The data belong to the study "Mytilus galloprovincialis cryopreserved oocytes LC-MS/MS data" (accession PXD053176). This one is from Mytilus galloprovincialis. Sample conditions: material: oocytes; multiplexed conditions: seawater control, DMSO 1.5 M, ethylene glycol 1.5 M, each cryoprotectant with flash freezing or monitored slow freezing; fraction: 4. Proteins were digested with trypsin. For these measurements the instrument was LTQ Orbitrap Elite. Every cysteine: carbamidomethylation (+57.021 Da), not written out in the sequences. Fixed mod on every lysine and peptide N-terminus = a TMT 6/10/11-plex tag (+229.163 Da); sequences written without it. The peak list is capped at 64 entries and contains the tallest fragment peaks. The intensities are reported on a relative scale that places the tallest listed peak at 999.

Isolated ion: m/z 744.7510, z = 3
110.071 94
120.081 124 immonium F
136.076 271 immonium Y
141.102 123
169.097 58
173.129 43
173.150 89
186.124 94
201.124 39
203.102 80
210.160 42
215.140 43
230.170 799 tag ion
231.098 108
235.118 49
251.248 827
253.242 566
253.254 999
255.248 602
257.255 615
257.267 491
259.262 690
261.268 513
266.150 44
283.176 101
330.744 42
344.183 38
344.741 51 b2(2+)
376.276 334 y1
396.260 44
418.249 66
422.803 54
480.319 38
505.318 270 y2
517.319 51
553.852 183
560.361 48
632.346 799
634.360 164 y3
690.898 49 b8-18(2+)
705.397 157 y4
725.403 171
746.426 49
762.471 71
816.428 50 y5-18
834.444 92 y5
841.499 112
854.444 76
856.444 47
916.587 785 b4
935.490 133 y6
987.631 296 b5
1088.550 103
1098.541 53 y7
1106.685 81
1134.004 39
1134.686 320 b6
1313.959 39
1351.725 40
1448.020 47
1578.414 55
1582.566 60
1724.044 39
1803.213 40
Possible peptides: {"KTIDAFYTEAEEK": 0.99}
Chemical formula: C93[13C]12H165N18[15N]3O31
Precursor mass error: +0.8 ppm
Matched intensity: 31%
Backbone bonds with an ion: 10 of 12
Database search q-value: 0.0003
From protein: long-chain-fatty-acid--CoA ligase (MGAL_10B048638, A0A8B6BSQ7)
Protein positions: 862-874